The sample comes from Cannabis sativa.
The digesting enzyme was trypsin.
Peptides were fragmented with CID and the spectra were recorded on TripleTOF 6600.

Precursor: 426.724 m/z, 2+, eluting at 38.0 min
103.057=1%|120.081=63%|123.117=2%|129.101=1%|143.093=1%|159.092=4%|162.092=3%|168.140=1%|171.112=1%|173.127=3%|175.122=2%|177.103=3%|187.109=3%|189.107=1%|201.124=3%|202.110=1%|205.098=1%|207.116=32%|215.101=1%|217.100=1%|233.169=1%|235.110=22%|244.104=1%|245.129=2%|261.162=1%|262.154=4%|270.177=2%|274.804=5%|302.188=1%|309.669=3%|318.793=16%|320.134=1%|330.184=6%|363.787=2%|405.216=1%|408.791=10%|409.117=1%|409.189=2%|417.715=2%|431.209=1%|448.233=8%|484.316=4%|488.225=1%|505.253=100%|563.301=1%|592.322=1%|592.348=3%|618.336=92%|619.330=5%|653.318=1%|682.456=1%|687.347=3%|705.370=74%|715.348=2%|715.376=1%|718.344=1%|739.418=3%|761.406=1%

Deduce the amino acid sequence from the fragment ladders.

The precursor has m/z 426.724 and charge 2+, which gives a neutral mass of 851.433 Da.

y ions, from the C-terminus, starting at water plus a proton (19.018):
y2 262.154: +243.136 = a gap that fits D + K, or R + S (order open)
y3 448.233: +186.079 = W
y4 505.253: +57.020 = G
y5 618.336: +113.083 = L/I
y6 705.370: +87.034 = S
Subtract the last y ion from the whole peptide (MH+): 147.07 = F

b-ion series, N-terminus onward, starting at 1.007 (a proton):
b2 235.110: +234.103 = a gap that fits A + Y, or F + S, or H + P (order open)
b4 405.216: +170.106 = a gap that fits A + V, or G + L/I (order open)
What is left from the last b ion to MH+ less water: 429.21 = an unread stretch

What the steps support is FSLGW<243.136>; they leave the rest open. Read L as L or I.

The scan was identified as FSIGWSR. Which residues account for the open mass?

The gap of 243.136 is SR, calculated 243.133.
Total: 851.429 Da calculated, 851.433 Da from the precursor.

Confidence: 95%
Ion assignments: 505.253 [y4], 618.336 [y5], 705.370 [y6], 120.081 [imm F], 207.116 [a2], 235.110 [b2], 448.233 [y3], 330.184 [b3-H2O], 262.154 [y2], 159.092 [imm W], 173.127 [internal-SI-CO], 687.347 [y6-H2O], 201.124 [internal-SI], 309.669 [y5++], 417.715 [precursor-H2O++], 245.129 [y2-NH3], 217.100 [b2-H2O], 405.216 [b4], 171.112 [internal-IG], 431.209 [y3-NH3], 488.225 [y4-NH3]